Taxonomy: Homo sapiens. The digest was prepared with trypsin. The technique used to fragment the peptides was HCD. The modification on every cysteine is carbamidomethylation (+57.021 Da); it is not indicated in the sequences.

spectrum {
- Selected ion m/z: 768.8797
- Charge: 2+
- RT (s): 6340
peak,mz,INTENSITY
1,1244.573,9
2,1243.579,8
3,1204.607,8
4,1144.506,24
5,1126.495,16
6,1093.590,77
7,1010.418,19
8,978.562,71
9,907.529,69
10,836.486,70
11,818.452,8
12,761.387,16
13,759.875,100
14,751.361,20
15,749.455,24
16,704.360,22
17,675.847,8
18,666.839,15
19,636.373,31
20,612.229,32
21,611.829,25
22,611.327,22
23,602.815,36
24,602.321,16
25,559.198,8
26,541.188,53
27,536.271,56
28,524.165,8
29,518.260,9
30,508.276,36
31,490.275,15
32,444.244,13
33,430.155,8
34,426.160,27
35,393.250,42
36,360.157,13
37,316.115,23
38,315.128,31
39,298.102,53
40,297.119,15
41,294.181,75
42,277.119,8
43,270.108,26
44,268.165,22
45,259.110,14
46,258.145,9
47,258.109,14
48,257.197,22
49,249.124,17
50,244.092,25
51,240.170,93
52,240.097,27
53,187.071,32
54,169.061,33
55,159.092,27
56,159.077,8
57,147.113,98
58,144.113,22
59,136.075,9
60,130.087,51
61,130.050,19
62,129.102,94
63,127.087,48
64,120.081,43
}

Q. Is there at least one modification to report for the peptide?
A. No.

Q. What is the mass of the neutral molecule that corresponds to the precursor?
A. Take the m/z, subtract 1.00728, multiply what remains by 2, and you get 1535.745 Da.

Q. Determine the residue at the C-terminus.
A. Lysine, written K.

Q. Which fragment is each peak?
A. 147.113 = y1+ +K; 294.181 = y2+ +F; 393.250 = y3+ +V; 508.276 = y4+ +D; 636.373 = y5+ +K; 749.455 = y6+ +L; 836.486 = y7+ +S; 907.529 = y8+ +A; 978.562 = y9+ +A; 1093.590 = y10+ +D; 611.327 = y11++ +Q; 675.847 = y12++ +E; 704.360 = y13++ +G; 187.071 = b2+ +EG; 316.115 = b3+ +E; 559.198 = b5+ +QD; 1144.506 = b11+; 1243.579 = b12+ +V; 129.102 = y1-H2O+; 130.087 = y1-NH3+; 602.321 = y11-H2O++; 602.815 = y11-NH3++; 666.839 = y12-H2O++; 169.061 = b2-H2O+; 298.102 = b3-H2O+; 426.160 = b4-H2O+; 541.188 = b5-H2O+; 612.229 = b6-H2O+; 1126.495 = b11-H2O+; 159.077 = a2+; 759.875 = parent-H2O++; 240.097 = internal EQ-H2O; 244.092 = internal QD; 258.109 = internal EQ; 297.119 = internal GEQ-H2O; 315.128 = internal GEQ; 430.155 = internal GEQD; 444.244 = internal SLKD; 120.081 = immonium F; 611.829 = y11++ isotope; 1244.573 = b12+ isotope

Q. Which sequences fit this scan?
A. EGEQDAASLKDVFK [0.99]

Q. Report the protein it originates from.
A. Zinc finger CCCH domain-containing protein 4 (ZC3H4, Q9UPT8), residues 1279 to 1292.

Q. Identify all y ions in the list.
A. y1, y2, y3, y4, y5, y6, y7, y8, y9, y10, y11, y12 and y13.